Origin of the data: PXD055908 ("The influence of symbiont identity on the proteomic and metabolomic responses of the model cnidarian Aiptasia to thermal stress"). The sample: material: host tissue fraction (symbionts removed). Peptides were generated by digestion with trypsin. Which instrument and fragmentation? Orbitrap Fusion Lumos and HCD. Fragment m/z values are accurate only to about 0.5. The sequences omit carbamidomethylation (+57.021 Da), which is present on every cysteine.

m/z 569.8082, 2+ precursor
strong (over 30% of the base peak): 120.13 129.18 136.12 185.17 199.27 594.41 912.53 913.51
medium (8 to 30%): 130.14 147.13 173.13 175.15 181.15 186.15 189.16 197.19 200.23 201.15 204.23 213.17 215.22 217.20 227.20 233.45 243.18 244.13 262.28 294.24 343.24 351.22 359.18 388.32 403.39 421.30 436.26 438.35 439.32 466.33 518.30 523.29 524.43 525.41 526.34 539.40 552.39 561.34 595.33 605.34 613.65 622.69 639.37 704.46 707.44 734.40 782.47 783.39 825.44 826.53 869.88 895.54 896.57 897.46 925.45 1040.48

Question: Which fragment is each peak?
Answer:
- a2, 199.27
- y9, 912.53
- y1-H2O, 129.18
- y9 iso1, 913.51
- imm F, 120.13
- b2, 227.20
- y1, 147.13
- y5, 525.41
- y6, 639.37
- y4, 438.35
- y3, 351.22
- y8, 825.44
- y2, 204.23
- y4-NH3, 421.30

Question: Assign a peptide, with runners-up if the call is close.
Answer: LISSVNSSFGK
Est. probability: 99%

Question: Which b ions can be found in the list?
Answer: b2.

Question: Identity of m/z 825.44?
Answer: The m/z 825.44 peak is y8, meaning the last 8 residues (SVNSSFGK), charge 1+.

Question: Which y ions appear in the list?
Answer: y1, y2, y3, y4, y5, y6, y8 and y9.